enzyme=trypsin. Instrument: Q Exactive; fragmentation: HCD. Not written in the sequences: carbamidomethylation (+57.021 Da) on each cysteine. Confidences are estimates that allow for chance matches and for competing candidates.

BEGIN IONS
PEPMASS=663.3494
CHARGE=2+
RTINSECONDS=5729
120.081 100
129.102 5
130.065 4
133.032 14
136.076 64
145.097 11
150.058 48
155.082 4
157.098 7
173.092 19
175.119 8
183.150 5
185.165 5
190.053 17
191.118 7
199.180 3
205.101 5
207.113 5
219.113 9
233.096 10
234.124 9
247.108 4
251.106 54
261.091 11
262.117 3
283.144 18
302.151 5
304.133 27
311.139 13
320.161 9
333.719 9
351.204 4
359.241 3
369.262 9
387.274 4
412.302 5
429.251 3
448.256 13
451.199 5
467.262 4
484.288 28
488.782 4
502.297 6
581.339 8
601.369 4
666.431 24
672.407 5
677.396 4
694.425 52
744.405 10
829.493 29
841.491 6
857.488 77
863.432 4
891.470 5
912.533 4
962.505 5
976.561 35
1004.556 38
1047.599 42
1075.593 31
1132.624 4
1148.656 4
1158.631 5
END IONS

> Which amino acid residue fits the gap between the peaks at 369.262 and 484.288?
The two peaks differ by 115.026; this matches aspartate (D), residue mass 115.027.

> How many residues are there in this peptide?
Peptide length = 11 residues.

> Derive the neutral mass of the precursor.
Neutral mass = 2 × (m/z − 1.00728) = 1324.684 Da.

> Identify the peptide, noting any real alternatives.
IVRDPIYFATM
Posterior probability: 99%

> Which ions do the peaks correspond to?
- y1, 150.058
- y2, 251.106
- b3, 369.262
- b4, 484.288
- b5, 581.339
- b6, 694.425
- b7, 857.488
- b7²⁺, 429.251
- b8, 1004.556
- b9, 1075.593
- y2-H2O, 233.096
- y3-H2O, 304.133
- y4-H2O, 451.199
- b4-NH3, 467.262
- b6-NH3, 677.396
- b10-H2O, 1158.631
- a2, 185.165
- a6, 666.431
- a7, 829.493
- a8, 976.561
- a9, 1047.599
- internal AT-CO, 145.097
- internal AT-H2O, 155.082
- internal AT, 173.092
- internal FA-CO, 191.118
- internal FA, 219.113
- internal YF-CO, 283.144
- internal FAT-H2O, 302.151
- internal YF, 311.139
- internal FAT, 320.161
- immonium F, 120.081
- immonium Y, 136.076